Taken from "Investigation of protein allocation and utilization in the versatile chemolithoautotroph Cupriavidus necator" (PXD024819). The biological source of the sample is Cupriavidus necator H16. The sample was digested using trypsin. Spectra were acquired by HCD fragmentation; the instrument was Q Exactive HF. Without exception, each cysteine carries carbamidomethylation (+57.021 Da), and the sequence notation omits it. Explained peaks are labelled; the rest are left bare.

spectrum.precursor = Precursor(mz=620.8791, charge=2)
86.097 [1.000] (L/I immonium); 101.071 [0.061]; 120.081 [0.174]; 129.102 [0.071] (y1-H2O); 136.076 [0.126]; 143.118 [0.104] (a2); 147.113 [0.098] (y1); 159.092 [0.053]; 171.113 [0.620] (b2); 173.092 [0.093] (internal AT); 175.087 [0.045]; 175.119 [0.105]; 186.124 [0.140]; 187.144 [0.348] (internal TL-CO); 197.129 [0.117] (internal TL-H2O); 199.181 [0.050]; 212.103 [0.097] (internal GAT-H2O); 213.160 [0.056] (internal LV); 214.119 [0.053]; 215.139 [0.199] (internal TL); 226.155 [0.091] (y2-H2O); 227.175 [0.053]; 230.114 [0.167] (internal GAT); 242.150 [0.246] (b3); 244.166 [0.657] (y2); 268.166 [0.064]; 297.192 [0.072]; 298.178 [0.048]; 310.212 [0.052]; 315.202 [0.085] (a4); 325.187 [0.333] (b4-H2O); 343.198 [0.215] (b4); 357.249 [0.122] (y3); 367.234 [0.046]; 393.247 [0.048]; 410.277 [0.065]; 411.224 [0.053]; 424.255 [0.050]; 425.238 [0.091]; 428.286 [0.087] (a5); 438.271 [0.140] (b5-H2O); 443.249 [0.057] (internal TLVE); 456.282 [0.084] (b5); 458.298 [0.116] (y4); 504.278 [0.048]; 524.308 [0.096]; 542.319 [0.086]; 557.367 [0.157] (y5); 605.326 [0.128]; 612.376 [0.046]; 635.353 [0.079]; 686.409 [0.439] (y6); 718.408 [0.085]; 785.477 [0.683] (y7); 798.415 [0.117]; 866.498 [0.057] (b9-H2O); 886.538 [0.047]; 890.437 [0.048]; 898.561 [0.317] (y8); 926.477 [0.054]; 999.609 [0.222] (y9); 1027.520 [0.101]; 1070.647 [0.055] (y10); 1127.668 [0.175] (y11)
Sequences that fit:
#1 LGATLVEVTLPK - 99%
Modified residues: none; Molecular formula: C57H101N13O17; Calculated monoisotopic mass: 1239.7438 Da; Precursor mass error: -0.2 ppm; Share of listed intensity explained: 75%; Bonds covered: 11 of 11; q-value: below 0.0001; Source protein: Glutamyl-tRNA(Gln) amidotransferase subunit A (gatA, Q0KFF8); Organism: Cupriavidus necator; Precursor neutral mass: 1239.744 Da; Order taken from the database: none